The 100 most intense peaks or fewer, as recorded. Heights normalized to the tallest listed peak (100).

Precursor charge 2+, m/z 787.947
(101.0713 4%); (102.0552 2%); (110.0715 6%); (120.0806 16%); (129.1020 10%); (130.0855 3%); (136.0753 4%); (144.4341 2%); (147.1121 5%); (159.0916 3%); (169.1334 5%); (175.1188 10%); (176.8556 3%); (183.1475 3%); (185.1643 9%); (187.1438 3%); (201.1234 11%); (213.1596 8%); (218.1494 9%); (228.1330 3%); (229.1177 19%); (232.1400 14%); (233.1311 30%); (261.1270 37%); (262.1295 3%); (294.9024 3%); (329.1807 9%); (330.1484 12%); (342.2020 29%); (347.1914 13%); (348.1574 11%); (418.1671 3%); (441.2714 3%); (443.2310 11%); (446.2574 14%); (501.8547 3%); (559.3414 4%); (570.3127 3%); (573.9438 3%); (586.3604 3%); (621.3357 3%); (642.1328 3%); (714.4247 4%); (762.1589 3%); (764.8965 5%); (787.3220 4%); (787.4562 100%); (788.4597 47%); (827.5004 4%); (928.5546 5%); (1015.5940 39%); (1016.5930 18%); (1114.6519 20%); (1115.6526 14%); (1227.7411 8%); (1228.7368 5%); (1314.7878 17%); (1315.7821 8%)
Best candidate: M(+15.99)LSLVSTLQQLIGR
Estimated confidence: 0.99
PTMs: oxidation on M1; Monoisotopic mass: 1573.8862 Da; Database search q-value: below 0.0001; Protein match: CDK5 regulatory subunit-associated protein 3 (Cdk5rap3, Q99LM2); Protein's organism: Mus musculus; Measured neutral mass: 1573.879 Da
Fragment annotation:
101.07	Imm-Q
175.12	y1
185.16	internal-LV-CO
201.12	internal-LS
213.16	internal-LV
232.14	y2
233.13	a2
261.13	b2
262.13	b2 M+1
330.15	b3-H2O
348.16	b3
443.23	b4-H2O
586.36	y5
714.42	y6
827.50	y7
928.55	y8
1015.59	y9
1016.59	y9 M+1
1114.65	y10
1115.65	y10 M+1
1227.74	y11
1228.74	y11 M+1
1314.79	y12
1315.78	y12 M+1

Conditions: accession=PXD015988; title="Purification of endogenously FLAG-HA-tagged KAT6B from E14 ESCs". The sample material stems from Mus musculus. Conditions of this sample: strain: E14 embryonic stem cells; material: nuclear extract; genotype: endogenous N-terminal FLAG-HA-tagged Kat6b; treatment: FLAG affinity purification, bait KAT6B; extract: anti-FLAG pull-down eluate, in-gel trypsin digest. Digestion protease: trypsin. Acquired on Orbitrap Fusion Lumos with HCD.